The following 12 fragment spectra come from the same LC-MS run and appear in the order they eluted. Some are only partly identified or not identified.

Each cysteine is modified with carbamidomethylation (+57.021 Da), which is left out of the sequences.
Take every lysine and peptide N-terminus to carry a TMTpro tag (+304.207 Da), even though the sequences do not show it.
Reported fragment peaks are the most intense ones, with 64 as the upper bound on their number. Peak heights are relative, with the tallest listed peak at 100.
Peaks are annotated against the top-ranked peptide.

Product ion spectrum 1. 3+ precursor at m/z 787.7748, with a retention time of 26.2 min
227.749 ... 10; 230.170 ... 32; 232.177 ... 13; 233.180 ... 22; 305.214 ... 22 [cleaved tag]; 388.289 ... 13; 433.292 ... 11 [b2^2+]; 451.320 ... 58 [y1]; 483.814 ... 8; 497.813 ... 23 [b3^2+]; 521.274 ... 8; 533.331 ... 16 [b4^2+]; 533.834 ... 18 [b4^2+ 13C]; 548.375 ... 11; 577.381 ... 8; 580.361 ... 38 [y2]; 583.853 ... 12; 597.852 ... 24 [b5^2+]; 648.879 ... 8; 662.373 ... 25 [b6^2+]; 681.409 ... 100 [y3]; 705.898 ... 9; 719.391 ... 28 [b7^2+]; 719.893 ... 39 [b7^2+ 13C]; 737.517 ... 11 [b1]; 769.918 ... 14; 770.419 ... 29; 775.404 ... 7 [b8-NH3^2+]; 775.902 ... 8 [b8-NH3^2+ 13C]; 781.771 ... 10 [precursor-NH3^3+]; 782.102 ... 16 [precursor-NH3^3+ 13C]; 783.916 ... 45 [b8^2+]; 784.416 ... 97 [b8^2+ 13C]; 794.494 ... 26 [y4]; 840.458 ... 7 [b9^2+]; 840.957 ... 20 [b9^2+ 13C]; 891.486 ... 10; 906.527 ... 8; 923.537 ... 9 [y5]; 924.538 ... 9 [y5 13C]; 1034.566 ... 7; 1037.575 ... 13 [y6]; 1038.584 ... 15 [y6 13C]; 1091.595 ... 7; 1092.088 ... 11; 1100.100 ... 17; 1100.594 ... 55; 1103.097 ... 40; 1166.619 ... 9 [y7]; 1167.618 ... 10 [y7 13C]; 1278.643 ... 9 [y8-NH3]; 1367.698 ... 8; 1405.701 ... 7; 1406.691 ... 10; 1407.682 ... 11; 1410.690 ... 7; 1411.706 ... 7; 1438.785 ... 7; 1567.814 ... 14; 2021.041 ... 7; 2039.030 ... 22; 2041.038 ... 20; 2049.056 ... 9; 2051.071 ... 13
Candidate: KQEAEENEITEK at M+1 (confidence 0.75); alternatively KQEAEEN(deam)EITEK (confidence 0.15)
The extra dalton could be deamidation or an isotope peak.

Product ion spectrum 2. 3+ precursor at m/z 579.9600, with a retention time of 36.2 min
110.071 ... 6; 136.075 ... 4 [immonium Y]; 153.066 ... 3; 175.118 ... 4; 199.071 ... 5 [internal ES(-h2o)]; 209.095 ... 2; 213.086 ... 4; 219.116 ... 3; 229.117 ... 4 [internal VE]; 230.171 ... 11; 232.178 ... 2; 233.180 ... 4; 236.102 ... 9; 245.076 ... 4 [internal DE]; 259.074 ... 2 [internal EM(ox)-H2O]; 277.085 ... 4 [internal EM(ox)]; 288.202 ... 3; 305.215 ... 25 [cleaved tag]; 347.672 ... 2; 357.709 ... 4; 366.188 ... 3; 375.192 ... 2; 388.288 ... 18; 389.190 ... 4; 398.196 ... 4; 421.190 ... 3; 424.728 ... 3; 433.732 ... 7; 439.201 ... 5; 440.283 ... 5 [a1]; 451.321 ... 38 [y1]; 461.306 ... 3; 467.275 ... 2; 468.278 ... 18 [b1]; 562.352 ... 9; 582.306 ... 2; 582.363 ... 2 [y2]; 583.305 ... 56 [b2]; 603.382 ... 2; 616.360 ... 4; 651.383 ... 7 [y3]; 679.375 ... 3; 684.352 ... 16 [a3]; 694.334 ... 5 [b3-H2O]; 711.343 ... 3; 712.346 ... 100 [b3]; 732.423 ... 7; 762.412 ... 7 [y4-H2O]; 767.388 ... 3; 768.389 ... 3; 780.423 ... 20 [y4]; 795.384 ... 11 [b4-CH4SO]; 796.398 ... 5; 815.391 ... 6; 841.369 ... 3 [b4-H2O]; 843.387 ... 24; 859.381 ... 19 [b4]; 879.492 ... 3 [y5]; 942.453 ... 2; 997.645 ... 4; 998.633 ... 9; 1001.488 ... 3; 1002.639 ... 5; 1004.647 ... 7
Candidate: YDEM(ox)VES(-h2o)MK (confidence 0.85); alternatively YDEM(ox)VE(-h2o)SMK (confidence 0.05)
These differ only in where the modification sits.

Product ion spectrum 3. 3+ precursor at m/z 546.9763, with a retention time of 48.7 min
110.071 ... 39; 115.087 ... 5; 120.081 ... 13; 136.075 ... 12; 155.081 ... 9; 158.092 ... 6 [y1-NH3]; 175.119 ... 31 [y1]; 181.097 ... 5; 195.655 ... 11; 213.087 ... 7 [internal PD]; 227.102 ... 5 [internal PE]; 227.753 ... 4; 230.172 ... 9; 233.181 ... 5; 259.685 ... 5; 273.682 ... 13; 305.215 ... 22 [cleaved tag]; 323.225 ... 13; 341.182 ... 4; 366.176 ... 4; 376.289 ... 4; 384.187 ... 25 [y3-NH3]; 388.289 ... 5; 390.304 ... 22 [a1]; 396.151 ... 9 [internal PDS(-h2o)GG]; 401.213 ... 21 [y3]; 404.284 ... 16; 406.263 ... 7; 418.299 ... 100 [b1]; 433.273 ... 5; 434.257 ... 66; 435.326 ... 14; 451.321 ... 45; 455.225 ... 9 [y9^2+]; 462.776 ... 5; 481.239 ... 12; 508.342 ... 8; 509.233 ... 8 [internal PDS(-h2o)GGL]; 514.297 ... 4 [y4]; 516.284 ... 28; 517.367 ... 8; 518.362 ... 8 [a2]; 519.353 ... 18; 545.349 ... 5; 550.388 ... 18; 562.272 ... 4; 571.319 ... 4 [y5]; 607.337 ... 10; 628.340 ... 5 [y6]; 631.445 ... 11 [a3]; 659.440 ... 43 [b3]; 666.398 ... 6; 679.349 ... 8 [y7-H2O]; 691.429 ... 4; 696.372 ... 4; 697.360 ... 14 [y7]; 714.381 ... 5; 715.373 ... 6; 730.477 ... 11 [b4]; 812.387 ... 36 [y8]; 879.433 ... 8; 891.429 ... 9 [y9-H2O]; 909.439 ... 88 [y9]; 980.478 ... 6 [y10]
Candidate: IQIAPDS(-h2o)GGLPER (confidence 0.60); alternatively IQIAPD(-h2o)SGGLPER (confidence 0.25)
These differ only in where the modification sits.

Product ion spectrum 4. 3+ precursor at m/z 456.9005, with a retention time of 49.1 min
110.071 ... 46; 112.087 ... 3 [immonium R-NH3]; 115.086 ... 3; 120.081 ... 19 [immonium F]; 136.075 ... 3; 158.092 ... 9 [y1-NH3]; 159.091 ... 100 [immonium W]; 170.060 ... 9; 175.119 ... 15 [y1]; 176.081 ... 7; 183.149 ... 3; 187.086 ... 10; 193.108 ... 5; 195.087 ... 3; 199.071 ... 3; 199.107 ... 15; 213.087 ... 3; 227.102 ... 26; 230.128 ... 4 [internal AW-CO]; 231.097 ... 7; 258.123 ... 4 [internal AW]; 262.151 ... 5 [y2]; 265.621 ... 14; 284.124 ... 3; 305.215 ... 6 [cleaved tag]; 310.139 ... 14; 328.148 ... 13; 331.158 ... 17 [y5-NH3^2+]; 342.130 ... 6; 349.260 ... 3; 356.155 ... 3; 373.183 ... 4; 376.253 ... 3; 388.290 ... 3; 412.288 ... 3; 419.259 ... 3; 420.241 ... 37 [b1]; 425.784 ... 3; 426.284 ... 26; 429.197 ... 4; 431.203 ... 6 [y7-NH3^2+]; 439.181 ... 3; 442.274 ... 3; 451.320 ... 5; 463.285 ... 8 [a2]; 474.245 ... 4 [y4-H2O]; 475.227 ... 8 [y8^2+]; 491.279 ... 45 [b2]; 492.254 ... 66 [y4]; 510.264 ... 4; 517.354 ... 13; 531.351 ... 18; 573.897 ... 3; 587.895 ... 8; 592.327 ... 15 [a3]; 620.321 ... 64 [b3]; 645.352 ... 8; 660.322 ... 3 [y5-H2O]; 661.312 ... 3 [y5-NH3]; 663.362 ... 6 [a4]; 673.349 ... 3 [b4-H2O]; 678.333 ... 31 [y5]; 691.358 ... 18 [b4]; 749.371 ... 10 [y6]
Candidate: DAEAWFT(-h2o)SR (confidence 0.85)

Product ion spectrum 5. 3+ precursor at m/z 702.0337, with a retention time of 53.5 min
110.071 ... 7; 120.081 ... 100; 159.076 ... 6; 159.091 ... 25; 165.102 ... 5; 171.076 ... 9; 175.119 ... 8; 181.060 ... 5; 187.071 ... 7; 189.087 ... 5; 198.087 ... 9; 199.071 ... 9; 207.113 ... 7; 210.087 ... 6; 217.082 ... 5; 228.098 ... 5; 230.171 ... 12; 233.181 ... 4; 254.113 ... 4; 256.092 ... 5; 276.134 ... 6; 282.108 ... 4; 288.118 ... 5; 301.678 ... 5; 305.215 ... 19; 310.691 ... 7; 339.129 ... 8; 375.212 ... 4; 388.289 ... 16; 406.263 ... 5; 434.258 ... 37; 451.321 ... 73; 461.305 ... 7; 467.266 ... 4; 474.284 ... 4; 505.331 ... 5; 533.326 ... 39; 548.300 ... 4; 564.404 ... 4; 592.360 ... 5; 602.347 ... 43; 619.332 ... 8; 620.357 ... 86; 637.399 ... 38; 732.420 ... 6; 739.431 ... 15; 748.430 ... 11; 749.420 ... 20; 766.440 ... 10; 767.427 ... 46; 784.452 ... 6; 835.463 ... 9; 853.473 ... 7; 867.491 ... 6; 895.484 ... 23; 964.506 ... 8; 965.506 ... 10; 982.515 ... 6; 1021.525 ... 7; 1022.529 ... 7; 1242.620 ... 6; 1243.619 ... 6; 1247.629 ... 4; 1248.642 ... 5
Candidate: none found

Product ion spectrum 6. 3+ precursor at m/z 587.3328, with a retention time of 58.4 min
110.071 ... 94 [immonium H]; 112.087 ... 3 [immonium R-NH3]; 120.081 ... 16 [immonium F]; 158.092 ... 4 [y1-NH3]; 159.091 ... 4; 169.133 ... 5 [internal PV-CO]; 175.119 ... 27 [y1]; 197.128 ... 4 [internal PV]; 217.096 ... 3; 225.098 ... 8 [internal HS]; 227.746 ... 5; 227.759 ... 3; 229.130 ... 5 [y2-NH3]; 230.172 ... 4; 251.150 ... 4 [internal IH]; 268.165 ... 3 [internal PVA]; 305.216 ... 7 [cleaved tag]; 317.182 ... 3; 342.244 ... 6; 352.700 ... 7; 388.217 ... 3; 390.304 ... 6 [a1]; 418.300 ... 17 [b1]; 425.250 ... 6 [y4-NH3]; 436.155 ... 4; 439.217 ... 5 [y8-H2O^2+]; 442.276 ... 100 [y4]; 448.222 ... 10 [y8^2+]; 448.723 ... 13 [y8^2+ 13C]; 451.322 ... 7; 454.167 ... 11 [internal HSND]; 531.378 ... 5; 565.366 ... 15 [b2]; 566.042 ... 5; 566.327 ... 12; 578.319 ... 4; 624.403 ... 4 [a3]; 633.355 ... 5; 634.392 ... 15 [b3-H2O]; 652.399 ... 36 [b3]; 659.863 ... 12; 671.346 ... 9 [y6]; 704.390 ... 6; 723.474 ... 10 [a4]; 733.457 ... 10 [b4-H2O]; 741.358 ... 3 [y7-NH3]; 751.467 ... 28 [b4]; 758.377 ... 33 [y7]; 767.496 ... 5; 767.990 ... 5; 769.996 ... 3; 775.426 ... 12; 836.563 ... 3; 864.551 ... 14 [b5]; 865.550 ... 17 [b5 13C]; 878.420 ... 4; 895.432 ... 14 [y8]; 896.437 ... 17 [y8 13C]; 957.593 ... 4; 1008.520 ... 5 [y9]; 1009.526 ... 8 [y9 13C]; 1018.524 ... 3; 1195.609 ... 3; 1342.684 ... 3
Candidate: IFSVIHSNDPVAR at M+1 (confidence 0.99)

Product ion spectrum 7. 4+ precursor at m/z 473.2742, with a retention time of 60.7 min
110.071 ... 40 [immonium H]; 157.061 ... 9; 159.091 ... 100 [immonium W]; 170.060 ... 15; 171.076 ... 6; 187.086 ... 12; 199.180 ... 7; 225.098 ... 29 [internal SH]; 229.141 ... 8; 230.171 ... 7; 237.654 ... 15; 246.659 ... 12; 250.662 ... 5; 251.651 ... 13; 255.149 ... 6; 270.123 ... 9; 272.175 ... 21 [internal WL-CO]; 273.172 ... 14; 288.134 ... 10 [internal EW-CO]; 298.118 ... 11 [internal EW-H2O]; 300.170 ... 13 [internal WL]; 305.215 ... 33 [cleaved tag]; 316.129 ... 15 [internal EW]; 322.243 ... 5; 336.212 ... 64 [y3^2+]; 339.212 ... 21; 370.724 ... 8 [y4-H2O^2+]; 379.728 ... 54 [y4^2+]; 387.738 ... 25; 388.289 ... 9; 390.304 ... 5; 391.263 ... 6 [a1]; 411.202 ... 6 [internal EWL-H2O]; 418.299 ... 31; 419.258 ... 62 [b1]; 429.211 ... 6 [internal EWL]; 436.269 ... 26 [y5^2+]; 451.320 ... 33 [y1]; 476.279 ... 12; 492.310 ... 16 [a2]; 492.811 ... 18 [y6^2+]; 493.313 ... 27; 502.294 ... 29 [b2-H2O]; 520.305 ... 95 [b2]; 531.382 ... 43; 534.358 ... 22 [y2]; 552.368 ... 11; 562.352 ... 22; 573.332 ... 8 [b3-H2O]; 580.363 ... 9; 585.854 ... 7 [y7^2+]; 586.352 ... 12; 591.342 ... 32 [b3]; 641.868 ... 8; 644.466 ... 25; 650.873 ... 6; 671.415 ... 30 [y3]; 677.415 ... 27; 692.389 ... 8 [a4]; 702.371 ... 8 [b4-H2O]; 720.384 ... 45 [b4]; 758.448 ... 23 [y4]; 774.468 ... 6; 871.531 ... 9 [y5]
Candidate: NTAEWLLSHT(-h2o)K (confidence 0.90)

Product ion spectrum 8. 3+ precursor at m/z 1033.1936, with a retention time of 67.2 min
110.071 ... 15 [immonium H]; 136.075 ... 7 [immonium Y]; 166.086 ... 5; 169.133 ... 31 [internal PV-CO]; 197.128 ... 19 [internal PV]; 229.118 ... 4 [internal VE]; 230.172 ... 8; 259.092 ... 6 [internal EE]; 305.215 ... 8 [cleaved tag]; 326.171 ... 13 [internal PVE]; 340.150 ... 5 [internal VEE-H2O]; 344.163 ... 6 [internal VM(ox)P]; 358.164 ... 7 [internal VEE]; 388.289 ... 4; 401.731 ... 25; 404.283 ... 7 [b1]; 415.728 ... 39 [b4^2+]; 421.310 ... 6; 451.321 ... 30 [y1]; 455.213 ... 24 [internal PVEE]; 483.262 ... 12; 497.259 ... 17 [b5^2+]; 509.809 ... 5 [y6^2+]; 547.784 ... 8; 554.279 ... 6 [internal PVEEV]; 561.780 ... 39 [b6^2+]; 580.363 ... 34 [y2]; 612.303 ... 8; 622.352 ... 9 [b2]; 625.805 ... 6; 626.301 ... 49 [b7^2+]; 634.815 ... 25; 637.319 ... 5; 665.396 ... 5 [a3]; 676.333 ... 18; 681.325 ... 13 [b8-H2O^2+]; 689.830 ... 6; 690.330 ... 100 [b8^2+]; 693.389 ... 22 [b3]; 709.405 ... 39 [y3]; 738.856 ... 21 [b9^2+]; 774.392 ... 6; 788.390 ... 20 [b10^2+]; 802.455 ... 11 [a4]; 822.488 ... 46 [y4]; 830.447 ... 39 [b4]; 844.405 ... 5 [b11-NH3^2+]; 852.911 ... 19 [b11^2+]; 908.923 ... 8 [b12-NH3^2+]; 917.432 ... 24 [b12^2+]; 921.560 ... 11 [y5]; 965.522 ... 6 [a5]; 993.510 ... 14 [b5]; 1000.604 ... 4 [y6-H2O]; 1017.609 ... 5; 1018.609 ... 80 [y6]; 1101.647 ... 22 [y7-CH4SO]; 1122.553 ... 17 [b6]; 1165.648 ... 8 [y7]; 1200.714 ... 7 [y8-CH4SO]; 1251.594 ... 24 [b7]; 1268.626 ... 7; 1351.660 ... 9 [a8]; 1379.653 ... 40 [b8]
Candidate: VW(diox)AHYEEQPVEEVM(ox)PVLEEK (confidence 0.90)

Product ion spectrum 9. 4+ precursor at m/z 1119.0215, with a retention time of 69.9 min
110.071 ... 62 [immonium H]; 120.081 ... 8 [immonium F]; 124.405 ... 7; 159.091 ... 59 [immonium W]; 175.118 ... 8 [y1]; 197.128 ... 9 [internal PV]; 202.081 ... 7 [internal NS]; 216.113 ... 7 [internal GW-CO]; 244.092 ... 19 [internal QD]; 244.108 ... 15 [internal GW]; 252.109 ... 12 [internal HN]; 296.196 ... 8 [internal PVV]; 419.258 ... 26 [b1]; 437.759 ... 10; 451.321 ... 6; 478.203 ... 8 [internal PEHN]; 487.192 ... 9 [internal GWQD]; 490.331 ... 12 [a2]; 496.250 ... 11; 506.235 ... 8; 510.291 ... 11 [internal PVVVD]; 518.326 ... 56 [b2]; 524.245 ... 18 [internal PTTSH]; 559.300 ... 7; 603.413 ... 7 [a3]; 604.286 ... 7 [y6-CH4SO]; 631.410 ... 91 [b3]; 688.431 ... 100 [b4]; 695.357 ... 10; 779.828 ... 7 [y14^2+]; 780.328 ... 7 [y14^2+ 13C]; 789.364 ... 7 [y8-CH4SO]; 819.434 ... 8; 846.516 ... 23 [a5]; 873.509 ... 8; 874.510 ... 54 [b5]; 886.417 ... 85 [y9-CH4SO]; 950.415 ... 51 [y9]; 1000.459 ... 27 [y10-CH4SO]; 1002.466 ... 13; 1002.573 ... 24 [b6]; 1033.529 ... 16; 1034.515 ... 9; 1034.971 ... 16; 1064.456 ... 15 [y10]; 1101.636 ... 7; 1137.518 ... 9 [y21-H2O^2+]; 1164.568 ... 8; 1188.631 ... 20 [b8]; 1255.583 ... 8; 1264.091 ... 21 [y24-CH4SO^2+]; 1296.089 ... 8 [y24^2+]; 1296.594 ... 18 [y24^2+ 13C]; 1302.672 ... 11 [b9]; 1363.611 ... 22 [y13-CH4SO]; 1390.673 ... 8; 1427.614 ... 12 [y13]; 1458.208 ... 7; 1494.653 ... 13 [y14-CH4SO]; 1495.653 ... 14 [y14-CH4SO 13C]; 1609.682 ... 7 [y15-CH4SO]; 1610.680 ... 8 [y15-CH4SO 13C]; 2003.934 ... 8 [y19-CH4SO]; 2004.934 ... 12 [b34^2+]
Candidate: NVLGWQDANSTEFDPTTSHPVVVDMPEHNPGQM(ox)GGTMR at M+1 (confidence 0.50); alternatively NVLGWQDANSTEFDPTTSHPVVVDMPEHNPGQMGGTM(ox)R at M+1 (confidence 0.35)
These differ only in where the modification sits.

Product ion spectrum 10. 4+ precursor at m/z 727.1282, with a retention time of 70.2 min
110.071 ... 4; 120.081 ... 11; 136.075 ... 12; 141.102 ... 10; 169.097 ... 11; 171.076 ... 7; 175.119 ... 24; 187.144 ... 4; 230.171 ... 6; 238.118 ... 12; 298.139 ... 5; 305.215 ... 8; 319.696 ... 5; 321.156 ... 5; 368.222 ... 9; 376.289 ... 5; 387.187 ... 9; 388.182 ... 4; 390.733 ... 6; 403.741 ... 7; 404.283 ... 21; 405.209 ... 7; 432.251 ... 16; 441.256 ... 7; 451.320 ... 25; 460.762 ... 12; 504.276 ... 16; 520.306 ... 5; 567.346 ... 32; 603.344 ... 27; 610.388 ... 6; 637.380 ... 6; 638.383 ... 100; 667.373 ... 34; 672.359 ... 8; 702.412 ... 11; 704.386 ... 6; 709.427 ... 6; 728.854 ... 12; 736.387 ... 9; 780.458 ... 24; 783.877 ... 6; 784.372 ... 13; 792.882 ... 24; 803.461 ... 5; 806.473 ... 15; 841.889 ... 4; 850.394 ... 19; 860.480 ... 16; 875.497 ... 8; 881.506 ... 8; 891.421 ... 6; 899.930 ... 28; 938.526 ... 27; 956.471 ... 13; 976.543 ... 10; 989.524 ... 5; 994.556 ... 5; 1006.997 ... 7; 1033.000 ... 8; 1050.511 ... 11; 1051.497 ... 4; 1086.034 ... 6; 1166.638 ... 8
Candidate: none found

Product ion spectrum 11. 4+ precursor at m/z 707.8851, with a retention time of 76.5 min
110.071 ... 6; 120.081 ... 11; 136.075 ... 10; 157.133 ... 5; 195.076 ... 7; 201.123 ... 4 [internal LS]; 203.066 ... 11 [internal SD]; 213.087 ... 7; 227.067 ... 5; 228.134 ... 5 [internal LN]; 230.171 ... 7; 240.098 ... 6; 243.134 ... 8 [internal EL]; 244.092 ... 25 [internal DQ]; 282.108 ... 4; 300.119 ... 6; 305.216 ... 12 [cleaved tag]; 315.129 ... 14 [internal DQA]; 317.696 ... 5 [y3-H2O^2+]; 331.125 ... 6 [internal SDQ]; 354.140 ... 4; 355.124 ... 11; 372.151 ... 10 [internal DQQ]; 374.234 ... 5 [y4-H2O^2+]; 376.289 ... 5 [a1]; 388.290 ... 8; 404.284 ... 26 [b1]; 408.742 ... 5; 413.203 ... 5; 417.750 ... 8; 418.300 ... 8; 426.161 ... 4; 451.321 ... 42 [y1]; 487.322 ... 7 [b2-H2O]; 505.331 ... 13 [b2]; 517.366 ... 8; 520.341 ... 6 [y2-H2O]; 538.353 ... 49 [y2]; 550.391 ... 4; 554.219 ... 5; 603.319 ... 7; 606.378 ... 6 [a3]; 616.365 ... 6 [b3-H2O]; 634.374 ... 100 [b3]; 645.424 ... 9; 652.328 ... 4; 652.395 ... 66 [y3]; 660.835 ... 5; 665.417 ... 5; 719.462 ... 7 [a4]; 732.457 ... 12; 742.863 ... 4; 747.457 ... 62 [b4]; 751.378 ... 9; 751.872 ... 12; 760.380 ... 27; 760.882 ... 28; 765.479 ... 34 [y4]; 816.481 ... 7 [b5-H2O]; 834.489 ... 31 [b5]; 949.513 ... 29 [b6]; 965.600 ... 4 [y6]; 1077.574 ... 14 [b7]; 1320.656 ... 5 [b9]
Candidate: VTELSDQQDQAIETSILNSK at M+1 (confidence 0.99)

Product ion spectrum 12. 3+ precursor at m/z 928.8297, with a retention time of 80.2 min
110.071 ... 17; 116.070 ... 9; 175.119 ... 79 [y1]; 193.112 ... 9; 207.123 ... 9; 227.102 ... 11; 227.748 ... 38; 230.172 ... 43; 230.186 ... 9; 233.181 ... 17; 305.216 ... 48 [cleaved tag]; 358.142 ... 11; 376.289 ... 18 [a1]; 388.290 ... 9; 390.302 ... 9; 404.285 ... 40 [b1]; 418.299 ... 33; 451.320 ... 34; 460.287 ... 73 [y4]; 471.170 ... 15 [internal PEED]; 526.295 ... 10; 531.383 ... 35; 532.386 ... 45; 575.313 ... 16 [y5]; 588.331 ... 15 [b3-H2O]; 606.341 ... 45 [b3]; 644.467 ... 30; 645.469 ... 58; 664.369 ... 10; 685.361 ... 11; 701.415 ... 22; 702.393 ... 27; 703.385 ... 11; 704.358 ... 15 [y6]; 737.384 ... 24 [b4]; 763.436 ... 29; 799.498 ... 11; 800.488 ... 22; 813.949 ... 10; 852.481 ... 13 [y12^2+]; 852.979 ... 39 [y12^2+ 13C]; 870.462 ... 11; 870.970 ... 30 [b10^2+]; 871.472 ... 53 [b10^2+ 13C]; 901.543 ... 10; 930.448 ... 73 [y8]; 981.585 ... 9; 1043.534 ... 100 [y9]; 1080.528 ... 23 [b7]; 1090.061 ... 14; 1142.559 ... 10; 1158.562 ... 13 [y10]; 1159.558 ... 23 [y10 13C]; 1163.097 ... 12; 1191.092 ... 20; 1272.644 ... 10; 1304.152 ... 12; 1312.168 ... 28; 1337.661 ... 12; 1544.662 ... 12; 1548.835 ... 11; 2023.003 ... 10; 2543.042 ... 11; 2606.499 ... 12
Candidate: VSDMVEDKLDLPEEDITAR at M+1 (confidence 0.99)

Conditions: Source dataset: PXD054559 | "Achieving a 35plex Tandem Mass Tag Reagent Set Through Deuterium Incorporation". The sample comes from Homo sapiens. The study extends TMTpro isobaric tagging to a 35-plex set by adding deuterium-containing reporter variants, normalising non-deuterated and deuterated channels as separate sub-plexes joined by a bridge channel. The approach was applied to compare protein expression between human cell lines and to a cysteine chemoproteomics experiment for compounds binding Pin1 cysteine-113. Experimental condition: material: cells. Protease for the digest: trypsin. Which fragmentation method? HCD.